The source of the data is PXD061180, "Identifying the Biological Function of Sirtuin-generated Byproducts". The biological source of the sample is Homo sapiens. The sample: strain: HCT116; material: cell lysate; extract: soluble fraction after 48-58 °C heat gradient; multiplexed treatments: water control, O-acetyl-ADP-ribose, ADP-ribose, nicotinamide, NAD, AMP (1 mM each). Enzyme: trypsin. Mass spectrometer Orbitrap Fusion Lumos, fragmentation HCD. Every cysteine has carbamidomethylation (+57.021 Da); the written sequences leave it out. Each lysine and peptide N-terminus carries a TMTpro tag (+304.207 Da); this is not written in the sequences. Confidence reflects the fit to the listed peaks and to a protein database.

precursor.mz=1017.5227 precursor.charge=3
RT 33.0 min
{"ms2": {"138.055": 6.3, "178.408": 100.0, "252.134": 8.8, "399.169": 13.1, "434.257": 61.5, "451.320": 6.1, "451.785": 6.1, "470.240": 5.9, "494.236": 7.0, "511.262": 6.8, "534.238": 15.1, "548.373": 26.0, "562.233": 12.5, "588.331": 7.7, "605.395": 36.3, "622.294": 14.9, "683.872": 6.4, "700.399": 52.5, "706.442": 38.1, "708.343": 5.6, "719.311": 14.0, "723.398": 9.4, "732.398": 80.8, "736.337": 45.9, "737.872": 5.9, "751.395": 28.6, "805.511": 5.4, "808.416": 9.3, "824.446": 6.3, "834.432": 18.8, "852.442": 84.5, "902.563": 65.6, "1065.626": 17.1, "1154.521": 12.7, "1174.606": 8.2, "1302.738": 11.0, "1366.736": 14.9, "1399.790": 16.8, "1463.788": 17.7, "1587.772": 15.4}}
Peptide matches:
#1 EPGYTPPGAGNQNPPGM[+15.9949]YPVTGPK 99%
Mods: oxidation on M17
Cleavages seen: 14 of 23
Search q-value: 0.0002
Protein's organism: Homo sapiens
Precursor neutral mass: 3049.546 Da
Order not shown by the fragments: P2-G3, P6-A9, G10-N13, P15-M17
Fragment ions:
* 852.442 = b5
* 732.398 = y11 2+
* 902.563 = y6
* 434.257 = b1
* 700.399 = y11-CH4SO 2+
* 706.442 = y4
* 605.395 = y3
* 751.395 = b4
* 548.373 = y2
* 834.432 = b5-H2O
* 1463.788 = y11
* 1065.626 = y7
* 1399.790 = y11-CH4SO
* 1587.772 = b13
* 1366.736 = y10
* 399.169 = int PPGM[+15.9949]
* 562.233 = int PPGM[+15.9949]Y
* 1302.738 = y10-CH4SO
* 723.398 = y11-H2O 2+
* 252.134 = int PPG
* 1174.606 = b9
* 588.331 = b3
* 494.236 = int PPGAGN
* 683.872 = y10 2+
* 824.446 = a5
* 451.320 = y1
* 451.785 = y6 2+
* 805.511 = y5